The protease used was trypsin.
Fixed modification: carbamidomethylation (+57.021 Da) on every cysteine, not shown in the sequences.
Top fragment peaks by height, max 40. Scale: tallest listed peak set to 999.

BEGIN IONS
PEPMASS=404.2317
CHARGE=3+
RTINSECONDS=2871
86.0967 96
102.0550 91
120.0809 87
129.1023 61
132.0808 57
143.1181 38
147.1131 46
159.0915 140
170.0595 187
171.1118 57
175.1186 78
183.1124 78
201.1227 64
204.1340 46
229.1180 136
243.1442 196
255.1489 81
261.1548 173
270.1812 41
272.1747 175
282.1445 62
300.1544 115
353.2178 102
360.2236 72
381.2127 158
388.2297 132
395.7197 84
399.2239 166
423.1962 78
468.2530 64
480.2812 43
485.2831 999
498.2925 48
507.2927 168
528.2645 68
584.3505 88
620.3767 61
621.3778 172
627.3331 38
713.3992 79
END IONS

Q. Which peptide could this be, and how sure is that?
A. EVAVVEVPNVR, probability 99%

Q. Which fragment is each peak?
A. a1 = 102.06, int. VA-CO = 143.12, int. VA = 171.11, y1 = 175.12, a2 = 201.12, b2 = 229.12, y4(2+) = 243.14, int. VAV = 270.18, b3-H2O = 282.14, b3 = 300.15, b4-H2O = 381.21, y3 = 388.23, b4 = 399.22, y4-NH3 = 468.25, b5-H2O = 480.28, y4 = 485.28, b5 = 498.29, y5 = 584.35, b6 = 627.33, y6 = 713.40